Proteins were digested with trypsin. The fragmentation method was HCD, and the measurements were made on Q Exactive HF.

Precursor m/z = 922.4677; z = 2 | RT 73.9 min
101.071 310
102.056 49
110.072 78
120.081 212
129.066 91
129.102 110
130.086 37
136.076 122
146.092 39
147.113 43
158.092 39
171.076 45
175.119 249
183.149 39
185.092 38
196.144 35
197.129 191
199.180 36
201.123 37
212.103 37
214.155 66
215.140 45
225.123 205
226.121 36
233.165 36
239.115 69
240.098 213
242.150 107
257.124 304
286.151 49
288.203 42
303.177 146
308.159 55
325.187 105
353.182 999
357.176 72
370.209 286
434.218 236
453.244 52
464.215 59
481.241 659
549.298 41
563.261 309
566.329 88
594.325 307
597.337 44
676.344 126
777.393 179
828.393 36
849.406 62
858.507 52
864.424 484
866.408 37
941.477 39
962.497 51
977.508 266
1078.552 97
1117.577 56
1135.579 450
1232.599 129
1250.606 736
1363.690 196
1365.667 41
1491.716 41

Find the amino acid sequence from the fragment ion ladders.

Precursor m/z = 922.4677, charge = 2+, neutral mass = 1842.921 Da.

Take water plus a proton (19.018) as the start and read the y series from the C-terminus:
y1 175.119: +156.101 = R
y2 303.177: +128.058 = Q
y3 434.218: +131.041 = M
y4 563.261: +129.043 = E
y5 676.344: +113.083 = L/I
y6 777.393: +101.049 = T
y7 864.424: +87.031 = S
y8 977.508: +113.084 = L/I
y9 1078.552: +101.044 = T
y10 1135.579: +57.027 = G
y11 1250.606: +115.027 = D
y12 1363.690: +113.084 = L/I
MH+ - last y ion: 480.24 = a gap (residues unknown)

The b series goes from the N-terminus, and its starting value is a proton (1.007):
b(n) 225.123: +224.116 = a gap (residues unknown)
b(n) 353.182: +128.059 = Q
b(n) 481.241: +128.059 = Q
b(n) 594.325: +113.084 = L/I

Putting the steps together: {224.116}QQLDGTLSTLEMQR. This is not a full sequence. Each L may be isoleucine.

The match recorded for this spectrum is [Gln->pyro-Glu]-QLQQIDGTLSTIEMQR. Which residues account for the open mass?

224.116: [Gln->pyro-Glu]-QL, 224.116 by calculation
Peptide mass: 1842.915 Da (calculated).

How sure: 99%
Assignments:
175.119,y1 +R
303.177,y2 +Q
434.218,y3 +M
563.261,y4 +E
676.344,y5 +I
777.393,y6 +T
864.424,y7 +S
977.508,y8 +L
1078.552,y9 +T
1135.579,y10 +G
1250.606,y11 +D
1363.690,y12 +I
225.123,b2 +[Gln->pyro-Glu]-QL
353.182,b3 +Q
481.241,b4 +Q
594.325,b5 +I
158.092,y1-NH3
286.151,y2-NH3
1117.577,y10-H2O
1232.599,y11-H2O
464.215,b4-NH3
849.406,b8-H2O
962.497,b9-H2O
197.129,a2
325.187,a3
453.244,a4
566.329,a5
201.123,int(LS)
214.155,int(LQ-CO)
215.140,int(TL)
242.150,int(LQ)
257.124,int(QQ)
357.176,int(QID)
370.209,int(LQQ)
101.071,Imm-Q
102.056,Imm-E